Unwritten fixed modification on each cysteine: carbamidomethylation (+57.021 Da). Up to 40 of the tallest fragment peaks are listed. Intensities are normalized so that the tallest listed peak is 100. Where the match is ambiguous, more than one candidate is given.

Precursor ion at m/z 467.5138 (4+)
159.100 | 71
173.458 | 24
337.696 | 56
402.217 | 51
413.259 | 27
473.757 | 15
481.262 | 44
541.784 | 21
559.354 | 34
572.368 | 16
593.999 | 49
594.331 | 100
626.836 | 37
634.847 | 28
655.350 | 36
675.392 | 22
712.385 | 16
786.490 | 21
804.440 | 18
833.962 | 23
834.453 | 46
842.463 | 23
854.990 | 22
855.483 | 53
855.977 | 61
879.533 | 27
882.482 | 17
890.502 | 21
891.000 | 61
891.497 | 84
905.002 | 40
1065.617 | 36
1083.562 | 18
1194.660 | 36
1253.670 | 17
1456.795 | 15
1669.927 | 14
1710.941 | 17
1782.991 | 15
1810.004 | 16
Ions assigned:
| m/z | ion |
|---|---|
| 159.10 | z1 |
| 337.70 | z5^2 |
| 402.22 | z6^2 |
| 413.26 | z3+H |
| 541.78 | z9^2 |
| 559.35 | c5 |
| 594.00 | z16^3 |
| 594.33 | z16^3 isotope |
| 626.84 | z11^2 |
| 655.35 | z12^2 |
| 675.39 | z5+H |
| 786.49 | c8 |
| 804.44 | z6+H |
| 833.96 | z15^2 |
| 855.48 | c16^2 |
| 855.98 | c16^2 isotope |
| 890.50 | z16^2 |
| 1065.62 | c11 |
| 1083.56 | z9+H |
| 1194.66 | c12 |
| 1253.67 | z11+H |
| 1456.80 | c14 |
Leading candidate: ALFPLGLGHAAEYVRPR
Reliability: 0.99
Modifications: none
Molecular formula: C87H135N25O21
Mass error: -0.2 ppm
Bonds covered: 9 of 16
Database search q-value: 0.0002
Source protein: Ubiquinone biosynthesis monooxygenase COQ6, mitochondrial (Coq6, Q8R1S0)
Residues: 352-368
Precursor neutral mass: 1866.026 Da
Residues whose order the peaks leave open: F3-L5, L7-G8, H9-A11, Y13-V14, R15-P16

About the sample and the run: Sample source (organism): Mus musculus. Cross-linking mass spectrometry with the MS-cleavable cross-linker DSSO was used to map protein-protein interactions and complex architecture in synaptosome and microsome fractions from mouse hippocampus and cerebellum. Each preparation was fractionated by strong cation exchange and the later, higher-charged fractions were analysed by LC-MS. The sample: run type: fraction series; strain: C57BL/6; material: hippocampus; extract: synaptosome fraction; treatment: DSSO cross-linking; fraction: SCX fraction 19. Peptides were produced with trypsin as the protease. Instrument: LTQ Orbitrap Elite; fragmentation: ETD.